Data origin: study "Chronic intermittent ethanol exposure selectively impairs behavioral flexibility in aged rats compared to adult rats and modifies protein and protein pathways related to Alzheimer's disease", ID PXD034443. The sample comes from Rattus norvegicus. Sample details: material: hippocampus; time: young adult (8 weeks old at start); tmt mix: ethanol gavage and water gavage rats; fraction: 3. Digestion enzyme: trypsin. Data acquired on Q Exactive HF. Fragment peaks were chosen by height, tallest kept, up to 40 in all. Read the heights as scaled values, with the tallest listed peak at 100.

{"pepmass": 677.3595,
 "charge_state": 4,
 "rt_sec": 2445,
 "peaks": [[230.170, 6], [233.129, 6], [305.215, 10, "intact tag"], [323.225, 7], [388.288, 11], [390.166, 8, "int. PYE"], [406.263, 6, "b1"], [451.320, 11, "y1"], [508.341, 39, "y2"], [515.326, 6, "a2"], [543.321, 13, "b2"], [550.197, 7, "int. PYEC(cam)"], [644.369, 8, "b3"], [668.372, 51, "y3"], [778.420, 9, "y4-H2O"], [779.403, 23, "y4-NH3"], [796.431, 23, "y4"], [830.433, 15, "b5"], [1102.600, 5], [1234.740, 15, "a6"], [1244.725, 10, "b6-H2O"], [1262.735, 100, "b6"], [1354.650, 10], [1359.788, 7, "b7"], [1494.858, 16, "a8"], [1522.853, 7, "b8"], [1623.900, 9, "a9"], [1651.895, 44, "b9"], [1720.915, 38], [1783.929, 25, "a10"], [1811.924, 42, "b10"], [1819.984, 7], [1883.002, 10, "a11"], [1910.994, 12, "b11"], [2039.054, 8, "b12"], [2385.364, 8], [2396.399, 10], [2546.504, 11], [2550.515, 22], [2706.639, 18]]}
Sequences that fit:
- (tmtpro)-THTGEK(tmtpro)PYEC(cam)VQC(cam)GK(tmtpro) | 99%
Calculated mass: 2705.4087 Da
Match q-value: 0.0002
Precursor neutral mass: 2705.409 Da
Residues the ladder does not order: G4-E5